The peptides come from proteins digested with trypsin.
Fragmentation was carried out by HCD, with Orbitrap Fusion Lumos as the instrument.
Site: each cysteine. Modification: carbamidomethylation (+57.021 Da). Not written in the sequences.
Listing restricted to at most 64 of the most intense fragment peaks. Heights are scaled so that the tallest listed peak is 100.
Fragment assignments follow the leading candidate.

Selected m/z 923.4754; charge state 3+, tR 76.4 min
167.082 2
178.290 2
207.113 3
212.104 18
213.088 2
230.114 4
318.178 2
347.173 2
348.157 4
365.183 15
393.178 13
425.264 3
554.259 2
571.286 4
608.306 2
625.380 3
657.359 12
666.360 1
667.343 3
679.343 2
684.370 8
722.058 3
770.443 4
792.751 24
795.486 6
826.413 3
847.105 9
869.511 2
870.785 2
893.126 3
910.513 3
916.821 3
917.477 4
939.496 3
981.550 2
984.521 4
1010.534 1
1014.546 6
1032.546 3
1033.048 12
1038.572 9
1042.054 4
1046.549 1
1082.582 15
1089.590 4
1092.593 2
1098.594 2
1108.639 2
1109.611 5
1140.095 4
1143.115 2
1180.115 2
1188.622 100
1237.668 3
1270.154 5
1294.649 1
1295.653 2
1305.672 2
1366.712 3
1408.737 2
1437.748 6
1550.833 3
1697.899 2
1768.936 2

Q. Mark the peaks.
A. y3 (425.264), y5 (625.380), y7 (795.486), y8 (910.513), y9 (981.550), y10 (1038.572), y11 (1109.611), y12 (1237.668), y13 (1366.712), y14 (1437.748), y15 (1550.833), y16 (1697.899), y17 (1768.936), y19 2+ (984.521), y21 2+ (1082.582), y22 2+ (1140.095), y23 2+ (1188.622), y24 2+ (1270.154), y24 3+ (847.105), y25 2+ (1305.672), y25 3+ (870.785), b3 (230.114), b4 (393.178), y11-NH3 (1092.593), y23-NH3 2+ (1180.115), b3-H2O (212.104), a4 (365.183), precursor-H2O 3+ (917.477), internal PD (213.088), internal PDPVQA (608.306)

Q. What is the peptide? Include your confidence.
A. GTAYPDPVQAAFIAEQAGADGITVHLR
P(correct): 99%
Other contenders: -